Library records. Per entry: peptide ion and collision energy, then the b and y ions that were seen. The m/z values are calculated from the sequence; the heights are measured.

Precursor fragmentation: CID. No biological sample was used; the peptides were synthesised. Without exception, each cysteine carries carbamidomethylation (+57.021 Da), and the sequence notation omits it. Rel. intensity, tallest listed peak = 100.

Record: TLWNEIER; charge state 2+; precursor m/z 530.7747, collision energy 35
<pre>
175.119 3 y1
215.139 23 b2
304.162 6 y2
401.218 7 b3
417.246 13 y3
423.709 47 y6++
480.251 4 y7++
515.261 3 b4
546.288 7 y4
644.304 3 b5
660.331 26 y5
757.388 2 b6
846.410 100 y6
886.430 2 b7
</pre>

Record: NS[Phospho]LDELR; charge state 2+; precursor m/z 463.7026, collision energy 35
<pre>
175.119 40 y1
282.049 26 b2
288.203 56 y2
323.182 2 y5++
395.133 30 b3
406.681 74 y6++
417.246 33 y3
510.160 14 b4
532.273 100 y4
639.202 21 b5
645.357 48 y5
752.286 62 b6
812.355 8 y6
</pre>

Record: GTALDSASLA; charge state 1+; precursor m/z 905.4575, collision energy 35
<pre>
448.240 2 y5
458.225 3 b5
545.257 3 b6
563.267 2 y6
616.294 20 b7
676.351 3 y7
703.326 21 b8
747.388 2 y8
816.410 100 b9
</pre>

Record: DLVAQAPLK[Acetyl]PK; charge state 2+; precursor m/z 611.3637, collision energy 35
<pre>
229.118 21 b2
244.166 33 y2
312.708 4 y5++
328.187 43 b3
399.224 30 b4
412.255 7 y7++
414.271 12 y3
447.774 5 y8++
489.785 5 b9++
497.308 50 y9++
527.355 39 y4
538.311 16 b10++
553.850 8 y10++
598.320 72 b6
624.408 100 y5
695.445 75 y6
808.456 13 b8
823.504 52 y7
894.541 66 y8
978.562 83 b9
993.609 8 y9
1075.615 12 b10
</pre>

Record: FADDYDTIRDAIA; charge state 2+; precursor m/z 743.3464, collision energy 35
<pre>
334.140 4 b3
449.167 4 b4
545.304 15 y5
549.249 2 b9++
576.780 1 y10++
606.762 9 b10++
612.230 4 b5
642.281 78 b11++
658.388 4 y6
698.823 100 b12++
727.257 5 b6
759.436 5 y7
828.305 2 b7
874.463 9 y8
941.389 6 b8
1037.526 4 y9
1097.490 7 b9
1152.553 2 y10
1212.517 2 b10
1267.580 4 y11
1283.554 33 b11
</pre>

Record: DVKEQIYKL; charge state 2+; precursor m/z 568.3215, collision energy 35
<pre>
260.197 7 y2
343.198 1 b3
423.260 7 y3
438.727 2 b7++
461.274 31 y7++
472.240 3 b4
502.774 6 b8++
510.808 100 y8++
536.344 4 y4
600.299 3 b5
664.403 4 y5
713.383 10 b6
793.445 14 y6
876.446 22 b7
921.540 8 y7
1004.541 2 b8
</pre>

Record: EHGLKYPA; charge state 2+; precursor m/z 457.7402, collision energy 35
<pre>
187.108 75 y2
267.109 50 b2
350.171 38 y3
393.219 38 y7++
413.216 62 b7++
478.266 25 y4
648.372 100 y6
728.373 25 b6
</pre>

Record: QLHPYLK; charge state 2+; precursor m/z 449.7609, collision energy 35
<pre>
147.113 11 y1
242.150 20 b2
260.197 10 y2
260.660 2 y4++
329.190 67 y5++
376.708 4 b6++
379.209 44 b3
385.732 15 y6++
423.260 7 y3
476.262 2 b4
520.313 100 y4
639.325 6 b5
657.372 71 y5
752.409 25 b6
770.456 12 y6
</pre>

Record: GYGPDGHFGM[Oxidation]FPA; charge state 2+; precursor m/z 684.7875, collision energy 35
<pre>
278.114 2 b3
334.176 16 y3
375.166 8 b4
440.195 3 y8++
481.212 2 y4
490.193 7 b5
497.708 1 y9++
518.203 2 b10++
538.233 5 y5
546.234 21 y10++
547.215 3 b6
574.745 56 y11++
591.737 10 b11++
640.264 34 b12++
656.277 11 y12++
822.360 2 y7
831.342 11 b8
879.382 19 y8
888.363 2 b9
994.409 2 y9
1035.399 30 b10
1091.462 7 y10
1148.483 8 y11
1182.467 100 b11
</pre>

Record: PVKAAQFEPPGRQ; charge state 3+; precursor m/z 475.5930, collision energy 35
<pre>
197.128 2 b2
229.130 4 y4++
277.656 68 y5++
298.182 1 b6++
325.223 1 b3
360.199 3 y3
371.716 7 b7++
436.237 56 b8++
457.252 32 y4
467.298 2 b5
484.764 4 b9++
554.305 100 y5
595.356 6 b6
614.825 10 y11++
639.851 2 b12++
664.359 3 y12++
683.347 4 y6
742.425 3 b7
830.416 2 y7
871.467 20 b8
</pre>

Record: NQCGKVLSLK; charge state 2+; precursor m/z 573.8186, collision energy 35
<pre>
243.109 19 b2
260.197 10 y2
294.632 2 b5++
347.229 29 y3
403.139 16 b3
444.224 4 b8++
452.768 24 y8++
460.161 29 b4
500.766 2 b9++
516.797 22 y9++
559.381 31 y5
588.256 3 b5
687.324 14 b6
744.498 46 y7
800.408 18 b7
887.440 20 b8
904.528 100 y8
1000.524 23 b9
</pre>

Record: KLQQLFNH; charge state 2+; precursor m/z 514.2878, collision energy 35
<pre>
156.077 32 y1
242.186 18 b2
270.120 32 y2
370.245 21 b3
393.698 6 y6++
417.188 50 y3
450.240 9 y7++
498.303 15 b4
530.272 32 y4
611.388 35 b5
658.331 32 y5
758.456 65 b6
786.389 50 y6
872.499 100 b7
899.473 91 y7
</pre>

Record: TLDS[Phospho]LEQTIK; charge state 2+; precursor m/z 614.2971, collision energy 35
<pre>
215.139 40 b2
260.197 19 y2
309.676 2 y5++
330.166 21 b3
361.245 24 y3
366.219 6 y6++
449.718 10 y7++
489.303 37 y4
497.164 18 b4
507.231 31 y8++
563.773 35 y9++
618.346 6 y5
731.430 22 y6
739.291 9 b6
867.350 9 b7
898.428 18 y7
968.397 7 b8
1013.455 100 y8
1081.481 15 b9
1126.539 1 y9
</pre>

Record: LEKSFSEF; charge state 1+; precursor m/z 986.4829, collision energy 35
<pre>
371.229 6 b3
382.161 1 y3
458.261 14 b4
529.229 2 y4
605.329 29 b5
616.261 3 y5
692.361 27 b6
744.356 67 y6
821.404 100 b7
873.399 4 y7
</pre>